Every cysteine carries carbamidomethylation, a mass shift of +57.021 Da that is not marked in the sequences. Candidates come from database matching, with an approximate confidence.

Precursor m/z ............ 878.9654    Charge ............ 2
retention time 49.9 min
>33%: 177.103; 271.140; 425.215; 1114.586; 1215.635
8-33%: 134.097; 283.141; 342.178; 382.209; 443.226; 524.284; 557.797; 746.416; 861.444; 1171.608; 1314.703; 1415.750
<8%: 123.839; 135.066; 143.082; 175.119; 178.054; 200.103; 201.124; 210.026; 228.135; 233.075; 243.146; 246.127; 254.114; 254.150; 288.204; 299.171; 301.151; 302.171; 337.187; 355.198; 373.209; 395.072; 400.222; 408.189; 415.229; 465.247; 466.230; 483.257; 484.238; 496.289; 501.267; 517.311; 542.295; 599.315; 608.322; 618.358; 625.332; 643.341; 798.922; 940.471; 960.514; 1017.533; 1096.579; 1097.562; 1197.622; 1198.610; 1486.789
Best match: [Carbamyl]-VQATVTPGVDQTTQLR
Probability: 0.90
Runners-up: none close
Modified residues: carbamylation on the N-terminus; Formula: C73H125N23O27; Calculated monoisotopic mass: 1755.9115 Da; Error: +2.7 ppm; Bonds covered: 14 of 15; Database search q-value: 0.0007
Assignments:
175.119	y(1)
288.204	y(2)
517.311	y(4)
618.358	y(5)
746.416	y(6)
861.444	y(7)
960.514	y(8)
1017.533	y(9)
1114.586	y(10)
557.797	y(10) 2+
1215.635	y(11)
608.322	y(11) 2+
1314.703	y(12)
1415.750	y(13)
1486.789	y(14)
143.082	b(1)
271.140	b(2)
342.178	b(3)
443.226	b(4)
542.295	b(5)
643.341	b(6)
1096.579	y(10)-H2O
1097.562	y(10)-NH3
1197.622	y(11)-H2O
1198.610	y(11)-NH3
599.315	y(11)-H2O 2+
798.922	y(15)-H2O 2+
254.114	b(2)-NH3
425.215	b(4)-H2O
524.284	b(5)-H2O
625.332	b(6)-H2O
243.146	a(2)
415.229	a(4)
200.103	internal QA
201.124	internal TV
254.150	internal PGV
283.141	internal QAT-H2O
301.151	internal QAT
302.171	internal TVT
355.198	internal VTPG
373.209	internal ATVT
400.222	internal QATV

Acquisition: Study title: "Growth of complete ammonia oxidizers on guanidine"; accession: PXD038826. Material from Candidatus Nitrospira inopinata was analysed. The digestion used trypsin. Spectra were acquired by HCD fragmentation; the instrument was Q Exactive HF.